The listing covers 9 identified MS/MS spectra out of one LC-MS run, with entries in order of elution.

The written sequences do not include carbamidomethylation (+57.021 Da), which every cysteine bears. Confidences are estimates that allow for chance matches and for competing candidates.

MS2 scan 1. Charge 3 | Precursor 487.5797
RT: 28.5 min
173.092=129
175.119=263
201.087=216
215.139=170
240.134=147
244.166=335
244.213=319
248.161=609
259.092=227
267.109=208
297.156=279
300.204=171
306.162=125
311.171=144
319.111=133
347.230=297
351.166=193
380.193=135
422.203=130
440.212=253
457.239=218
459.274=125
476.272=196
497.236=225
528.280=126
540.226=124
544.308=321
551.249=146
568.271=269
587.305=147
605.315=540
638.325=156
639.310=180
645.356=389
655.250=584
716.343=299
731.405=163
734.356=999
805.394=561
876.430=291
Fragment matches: 248.161 y2, 347.230 y3, 476.272 y4, 605.315 y5, 734.356 y6, 805.394 y7, 876.430 y8, 457.239 b4, 587.305 y5-H2O, 716.343 y6-H2O, 240.134 b2-NH3, 440.212 b4-NH3, 568.271 b5-NH3, 638.325 b6-H2O, 639.310 b6-NH3, 173.092 internal EA-CO, 201.087 internal EA, 259.092 internal EE
Leading candidate: QKEAQAAEEEVTK 99%
Backbone bonds with an ion: 8 of 12
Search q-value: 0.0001
Looks chimeric with: HEICDYTGDKPK (3+), giving 244.166 y2, 267.109 b2, 380.193 b3, 540.226 b4, 544.308 y5, 645.356 y6, 655.250 b5

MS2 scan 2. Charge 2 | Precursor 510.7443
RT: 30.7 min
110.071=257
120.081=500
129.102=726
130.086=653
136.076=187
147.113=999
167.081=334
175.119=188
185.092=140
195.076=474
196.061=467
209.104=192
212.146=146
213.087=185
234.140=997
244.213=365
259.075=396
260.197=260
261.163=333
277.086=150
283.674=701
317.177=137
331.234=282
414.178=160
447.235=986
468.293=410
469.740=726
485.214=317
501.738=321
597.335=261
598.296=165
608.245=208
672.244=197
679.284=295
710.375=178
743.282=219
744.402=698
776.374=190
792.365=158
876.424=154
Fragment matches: 147.113 y1, 260.197 y2, 331.234 y3, 468.293 y4, 597.335 y5, 744.402 y6, 277.086 b2, 129.102 y1-H2O, 130.086 y1-NH3, 213.087 b2-CH4SO, 259.075 b2-H2O, 672.244 b5-H2O, 743.282 b6-H2O, 501.738 prec-H2O^2, 414.178 internal FEH, 485.214 internal FEHA, 110.071 H immonium, 120.081 F immonium
Leading candidate: EM(ox)FEHAIK 99%
Backbone bonds with an ion: 6 of 7
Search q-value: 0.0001

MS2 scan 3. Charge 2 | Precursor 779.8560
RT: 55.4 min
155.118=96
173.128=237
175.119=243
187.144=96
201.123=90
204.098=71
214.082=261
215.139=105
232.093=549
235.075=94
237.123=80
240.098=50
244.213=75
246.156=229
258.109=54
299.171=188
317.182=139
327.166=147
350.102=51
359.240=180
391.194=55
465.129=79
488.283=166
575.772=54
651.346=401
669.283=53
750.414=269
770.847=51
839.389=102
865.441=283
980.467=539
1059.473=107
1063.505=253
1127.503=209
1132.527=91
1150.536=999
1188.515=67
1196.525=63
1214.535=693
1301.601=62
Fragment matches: 175.119 y1, 391.194 y3, 669.283 y5, 839.389 y7, 1059.473 y9, 1188.515 y10, 1301.601 y11, 258.109 b2, 240.098 b2-H2O, 770.847 prec-H2O^2
Leading candidate: QELEGYGIYDTDR 90%
Backbone bonds with an ion: 7 of 12
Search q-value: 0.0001

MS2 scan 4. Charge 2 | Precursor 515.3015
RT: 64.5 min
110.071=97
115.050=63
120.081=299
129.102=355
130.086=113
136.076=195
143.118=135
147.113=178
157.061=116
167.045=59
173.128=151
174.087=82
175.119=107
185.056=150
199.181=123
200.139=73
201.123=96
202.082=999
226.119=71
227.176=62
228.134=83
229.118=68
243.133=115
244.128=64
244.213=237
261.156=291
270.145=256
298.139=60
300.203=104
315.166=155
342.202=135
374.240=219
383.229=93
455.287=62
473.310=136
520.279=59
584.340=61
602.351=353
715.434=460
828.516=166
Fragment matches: 147.113 y1, 261.156 y2, 374.240 y3, 473.310 y4, 602.351 y5, 715.434 y6, 828.516 y7, 202.082 b2, 315.166 b3, 129.102 y1-H2O, 130.086 y1-NH3, 244.128 y2-NH3, 584.340 y5-H2O, 185.056 b2-NH3, 298.139 b3-NH3, 174.087 a2, 199.181 internal IL-CO, 200.139 internal NI-CO, 201.123 internal EV-CO, 227.176 internal IL, 228.134 internal NI, 229.118 internal EV, 243.133 internal LE, 342.202 internal LEV, 455.287 internal ILEV
Leading candidate: SNILEVLNK 99%
Backbone bonds with an ion: 7 of 8
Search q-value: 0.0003

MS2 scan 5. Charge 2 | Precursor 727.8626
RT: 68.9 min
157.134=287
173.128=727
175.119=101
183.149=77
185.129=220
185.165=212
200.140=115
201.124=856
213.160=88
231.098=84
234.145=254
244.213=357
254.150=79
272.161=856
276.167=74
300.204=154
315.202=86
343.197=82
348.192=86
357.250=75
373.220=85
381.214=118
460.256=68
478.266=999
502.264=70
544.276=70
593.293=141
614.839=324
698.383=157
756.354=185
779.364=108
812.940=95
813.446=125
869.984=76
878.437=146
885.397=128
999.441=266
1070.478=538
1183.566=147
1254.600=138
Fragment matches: 234.145 y2, 381.214 y3, 478.266 y4, 593.293 y5, 756.354 y6, 885.397 y7, 999.441 y8, 1070.478 y9, 1183.566 y10, 1254.600 y11, 201.124 b2, 272.161 b3, 460.256 y4-H2O, 254.150 b3-H2O, 173.128 a2, 157.134 internal LA-CO, 185.129 internal LA
Leading candidate: SLAIANEYDPFSK 99%
Backbone bonds with an ion: 10 of 12
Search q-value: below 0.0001

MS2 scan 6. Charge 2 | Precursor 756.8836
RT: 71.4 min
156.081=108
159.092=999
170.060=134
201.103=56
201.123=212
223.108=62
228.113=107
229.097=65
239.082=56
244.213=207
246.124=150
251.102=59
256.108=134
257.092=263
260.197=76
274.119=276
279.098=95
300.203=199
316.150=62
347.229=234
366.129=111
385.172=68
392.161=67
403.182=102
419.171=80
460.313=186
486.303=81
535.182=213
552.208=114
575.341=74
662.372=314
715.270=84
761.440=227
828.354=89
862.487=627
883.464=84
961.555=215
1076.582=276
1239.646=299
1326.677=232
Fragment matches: 260.197 y2, 347.229 y3, 460.313 y4, 575.341 y5, 662.372 y6, 761.440 y7, 862.487 y8, 961.555 y9, 1076.582 y10, 1239.646 y11, 1326.677 y12, 274.119 b2, 552.208 b4, 256.108 b2-H2O, 419.171 b3-H2O, 246.124 a2, 201.123 internal VT, 223.108 internal SY-CO, 251.102 internal SY, 279.098 internal YD, 316.150 internal DVT, 366.129 internal SYD, 403.182 internal TVSD, 159.092 W immonium
Leading candidate: WSYDVTVSDISLK 99%
Backbone bonds with an ion: 11 of 12
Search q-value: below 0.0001

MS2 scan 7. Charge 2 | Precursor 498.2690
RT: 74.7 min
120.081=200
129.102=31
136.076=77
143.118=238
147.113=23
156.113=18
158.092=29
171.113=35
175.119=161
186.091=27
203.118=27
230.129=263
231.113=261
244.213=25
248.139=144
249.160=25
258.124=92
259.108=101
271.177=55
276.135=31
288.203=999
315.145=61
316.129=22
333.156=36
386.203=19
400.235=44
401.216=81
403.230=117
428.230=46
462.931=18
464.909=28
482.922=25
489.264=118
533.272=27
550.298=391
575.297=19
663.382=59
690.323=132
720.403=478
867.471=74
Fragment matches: 175.119 y1, 288.203 y2, 403.230 y3, 550.298 y4, 663.382 y5, 720.403 y6, 867.471 y7, 276.135 b2, 333.156 b3, 158.092 y1-NH3, 271.177 y2-NH3, 386.203 y3-NH3, 533.272 y4-NH3, 258.124 b2-H2O, 259.108 b2-NH3, 315.145 b3-H2O, 316.129 b3-NH3, 428.230 b4-H2O, 575.297 b5-H2O, 690.323 b6-H2O, 248.139 a2, 489.264 prec-H2O^2, 143.118 internal GI-CO, 171.113 internal GI, 120.081 F immonium
Leading candidate: QFGIFDLR 99%
Backbone bonds with an ion: 7 of 7
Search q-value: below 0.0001

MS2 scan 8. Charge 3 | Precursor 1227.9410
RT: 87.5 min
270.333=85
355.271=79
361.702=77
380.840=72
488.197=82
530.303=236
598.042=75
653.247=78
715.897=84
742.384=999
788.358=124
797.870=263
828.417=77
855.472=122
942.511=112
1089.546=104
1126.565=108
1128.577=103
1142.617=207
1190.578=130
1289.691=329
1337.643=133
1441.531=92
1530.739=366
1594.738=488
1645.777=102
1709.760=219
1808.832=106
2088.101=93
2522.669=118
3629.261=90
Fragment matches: 530.303 y4, 742.384 y6, 855.472 y7, 942.511 y8, 1089.546 y9, 1190.578 y10, 1337.643 y11, 1594.738 y13, 797.870 y13^2, 1709.760 y14, 1808.832 y15, 355.271 b3, 1142.617 b10, 1289.691 b11, 2088.101 b18, 1530.739 y13-CH4SO, 828.417 b14-H2O^2, 653.247 internal PCFTM(ox)
Leading candidate: LKLPFNNESVFPTWSIVDPCFTM(ox)SLPDNQIR 90%
Backbone bonds with an ion: 13 of 30
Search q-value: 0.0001

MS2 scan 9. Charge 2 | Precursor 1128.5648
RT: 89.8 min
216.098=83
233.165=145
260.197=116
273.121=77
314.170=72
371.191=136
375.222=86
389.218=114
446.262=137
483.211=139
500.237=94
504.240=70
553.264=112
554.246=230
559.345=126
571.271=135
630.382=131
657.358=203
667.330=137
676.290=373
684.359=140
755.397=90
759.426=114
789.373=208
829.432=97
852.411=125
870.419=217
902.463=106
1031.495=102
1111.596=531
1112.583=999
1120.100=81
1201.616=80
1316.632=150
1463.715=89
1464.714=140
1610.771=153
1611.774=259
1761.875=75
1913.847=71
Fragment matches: 504.240 y4, 676.290 y6, 789.373 y7, 902.463 y8, 1031.495 y9, 1201.616 y11, 1316.632 y12, 1463.715 y13, 1610.771 y14, 389.218 b3, 233.165 a2, 273.121 internal QSG, 1464.714 y13+i, 1611.774 y14+i
Leading candidate: FIQSGIFFDAVELIGDQNDK 99%
Backbone bonds with an ion: 10 of 19
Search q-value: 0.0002

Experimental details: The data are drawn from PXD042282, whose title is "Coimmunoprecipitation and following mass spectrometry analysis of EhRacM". Derived from Entamoeba histolytica HM-1:IMSS. Conditions of this sample: strain: HM-1:IMSS; material: trophozoites; genotype: HA-EhRacM overexpression; treatment: DSP crosslinking; medium: BIS medium; extract: anti-HA co-immunoprecipitation eluate. Digestion: trypsin. What were the spectra measured on? Orbitrap Fusion Lumos.